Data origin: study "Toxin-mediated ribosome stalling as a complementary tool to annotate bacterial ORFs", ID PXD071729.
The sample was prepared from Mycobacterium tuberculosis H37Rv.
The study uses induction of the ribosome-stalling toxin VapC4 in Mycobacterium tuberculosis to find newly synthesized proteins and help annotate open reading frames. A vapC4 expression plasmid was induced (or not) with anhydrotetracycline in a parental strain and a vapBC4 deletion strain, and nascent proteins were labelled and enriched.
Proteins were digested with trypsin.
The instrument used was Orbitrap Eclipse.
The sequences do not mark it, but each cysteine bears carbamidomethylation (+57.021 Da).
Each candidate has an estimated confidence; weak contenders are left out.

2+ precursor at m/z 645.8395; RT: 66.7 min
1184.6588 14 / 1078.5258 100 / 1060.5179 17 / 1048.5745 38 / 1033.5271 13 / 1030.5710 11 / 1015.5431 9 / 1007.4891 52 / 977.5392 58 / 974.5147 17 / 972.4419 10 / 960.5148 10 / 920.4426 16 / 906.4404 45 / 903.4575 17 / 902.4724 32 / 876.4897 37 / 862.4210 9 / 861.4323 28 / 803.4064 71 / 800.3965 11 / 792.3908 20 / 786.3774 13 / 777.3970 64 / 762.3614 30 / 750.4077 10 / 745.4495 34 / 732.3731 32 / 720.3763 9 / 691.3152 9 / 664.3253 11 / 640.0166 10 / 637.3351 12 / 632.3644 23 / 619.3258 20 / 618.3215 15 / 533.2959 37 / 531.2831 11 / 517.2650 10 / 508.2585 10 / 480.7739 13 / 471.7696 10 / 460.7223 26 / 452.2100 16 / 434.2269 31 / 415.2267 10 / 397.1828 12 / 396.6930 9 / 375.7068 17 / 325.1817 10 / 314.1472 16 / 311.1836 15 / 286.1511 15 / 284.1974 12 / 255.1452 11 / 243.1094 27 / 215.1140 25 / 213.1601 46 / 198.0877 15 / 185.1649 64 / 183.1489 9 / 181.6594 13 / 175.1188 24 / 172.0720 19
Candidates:
#1 GGGAATMLVVGTEK (prob. 99%)
Modifications: none | Chemical formula: C54H95N15O19S | Monoisotopic mass: 1289.6649 Da | Error: -0.4 ppm | Share of listed intensity explained: 28% | Backbone bonds with an ion: 8 of 13 | Protein match: Mycobacterial beta-ketoacyl-[acyl-carrier-protein] synthase III (fabH, P9WNG3) | Position in protein: 138-151 | Species: Mycobacterium tuberculosis | Precursor neutral mass: 1289.664 Da | Stretches of unproven order: G11-K14
Peaks accounted for: 434.2269 -> y4, 533.2959 -> y5 +V, 632.3644 -> y6 +V, 745.4495 -> y7 +L, 876.4897 -> y8 +M, 977.5392 -> y9 +T, 1048.5745 -> y10 +A, 172.0720 -> b3 +GGG, 243.1094 -> b4 +A, 314.1472 -> b5 +A, 960.5148 -> y9-NH3, 1030.5710 -> y10-H2O, 397.1828 -> b6-H2O, 215.1140 -> a4, 286.1511 -> a5, 637.3351 -> p-NH3^2
Probably mixed in: NQANHVQQLVANSENLR, 3+, precursor 645.66. Ions: 175.1188 -> y1, 618.3215 -> y5, 803.4064 -> y7, 902.4724 -> y8, 920.4426 -> b8, 1033.5271 -> b9